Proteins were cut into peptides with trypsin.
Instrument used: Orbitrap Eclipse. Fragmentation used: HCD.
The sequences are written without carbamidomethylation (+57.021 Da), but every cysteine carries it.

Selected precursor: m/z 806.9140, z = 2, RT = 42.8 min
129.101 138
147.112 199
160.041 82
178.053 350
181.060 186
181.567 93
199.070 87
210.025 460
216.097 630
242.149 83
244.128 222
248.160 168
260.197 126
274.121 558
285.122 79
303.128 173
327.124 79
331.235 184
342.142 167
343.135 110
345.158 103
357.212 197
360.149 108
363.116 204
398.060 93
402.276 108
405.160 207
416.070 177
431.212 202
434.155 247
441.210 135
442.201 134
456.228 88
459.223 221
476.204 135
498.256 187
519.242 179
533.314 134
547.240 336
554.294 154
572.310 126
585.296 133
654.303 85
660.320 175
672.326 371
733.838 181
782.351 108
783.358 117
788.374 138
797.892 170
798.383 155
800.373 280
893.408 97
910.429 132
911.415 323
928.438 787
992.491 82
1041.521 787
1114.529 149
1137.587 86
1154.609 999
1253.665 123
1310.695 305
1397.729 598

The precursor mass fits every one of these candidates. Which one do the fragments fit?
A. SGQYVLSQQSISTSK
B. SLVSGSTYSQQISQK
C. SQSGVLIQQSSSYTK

Result: C, SQSGVLIQQSSSYTK.

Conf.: 99%
Marked peaks: 147.112 is y1, 248.160 is y2, 498.256 is y4, 585.296 is y5, 672.326 is y6, 800.373 is y7, 928.438 is y8, 1041.521 is y9, 1154.609 is y10, 1253.665 is y11, 1310.695 is y12, 1397.729 is y13, 216.097 is b2, 303.128 is b3, 360.149 is b4, 459.223 is b5, 572.310 is b6, 129.101 is y1-H2O, 654.303 is y6-H2O, 783.358 is y7-NH3, 910.429 is y8-H2O, 911.415 is y8-NH3, 1137.587 is y10-NH3, 199.070 is b2-NH3, 285.122 is b3-H2O, 342.142 is b4-H2O, 441.210 is b5-H2O, 442.201 is b5-NH3, 554.294 is b6-H2O, 797.892 is prec-H2O²⁺, 242.149 is internal IQ, 244.128 is internal SGV, 357.212 is internal SGVL